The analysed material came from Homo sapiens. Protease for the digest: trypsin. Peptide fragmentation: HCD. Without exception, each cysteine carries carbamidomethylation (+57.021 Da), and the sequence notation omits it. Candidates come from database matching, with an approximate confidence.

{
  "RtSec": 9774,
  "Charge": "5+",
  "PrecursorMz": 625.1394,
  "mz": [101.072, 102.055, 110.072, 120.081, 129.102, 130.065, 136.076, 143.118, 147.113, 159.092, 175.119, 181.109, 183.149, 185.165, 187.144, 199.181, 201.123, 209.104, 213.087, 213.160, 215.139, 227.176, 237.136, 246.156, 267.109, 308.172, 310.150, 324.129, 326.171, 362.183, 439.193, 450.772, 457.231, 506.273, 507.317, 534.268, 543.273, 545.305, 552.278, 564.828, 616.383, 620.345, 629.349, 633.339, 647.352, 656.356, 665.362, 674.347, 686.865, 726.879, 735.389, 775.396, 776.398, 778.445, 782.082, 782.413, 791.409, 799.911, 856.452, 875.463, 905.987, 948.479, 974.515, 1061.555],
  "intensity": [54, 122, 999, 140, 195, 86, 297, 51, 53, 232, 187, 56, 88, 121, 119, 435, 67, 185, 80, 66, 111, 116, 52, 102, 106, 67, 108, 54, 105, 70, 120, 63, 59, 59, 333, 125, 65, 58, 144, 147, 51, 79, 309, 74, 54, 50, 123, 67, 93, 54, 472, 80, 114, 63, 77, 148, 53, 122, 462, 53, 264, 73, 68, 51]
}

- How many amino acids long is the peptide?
  The peptide is 27 residues long.

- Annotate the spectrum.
  101.072 [Imm-Q]; 102.055 [Imm-E]; 110.072 [Imm-H]; 175.119 [y1]; 181.109 [internal AH-CO]; 185.165 [internal VL-CO]; 187.144 [internal LT-CO]; 199.181 [a2]; 201.123 [internal LS]; 209.104 [internal AH]; 213.087 [internal PD]; 213.160 [internal VL]; 215.139 [internal LT]; 227.176 [b2]; 237.136 [internal HV]; 267.109 [internal HE]; 308.172 [internal AHV]; 310.150 [internal TAH]; 324.129 [internal DAH]; 326.171 [internal PLD]; 439.193 [internal TAHE]; 450.772 [y7(2+)]; 507.317 [y8(2+)]; 534.268 [internal PLDAH]; 564.828 [y9(2+)]; 616.383 [y5]; 620.345 [y10-H2O(2+)]; 629.349 [y10(2+)]; 633.339 [internal PLDAHV]; 647.352 [b6-H2O]; 656.356 [b12(2+)]; 665.362 [b6]; 686.865 [y11(2+)]; 726.879 [y12-NH3(2+)]; 735.389 [y12(2+)]; 778.445 [b7]; 782.082 [y20(3+)]; 782.413 [y20(3+) isotope]; 799.911 [y13(2+)]; 856.452 [y14(2+)]; 905.987 [y15(2+)]; 974.515 [y16(2+)]

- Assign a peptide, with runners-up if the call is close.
  1) LLTAHELPLDAHVLEPDEDLQRLQLSR (prob. 99%)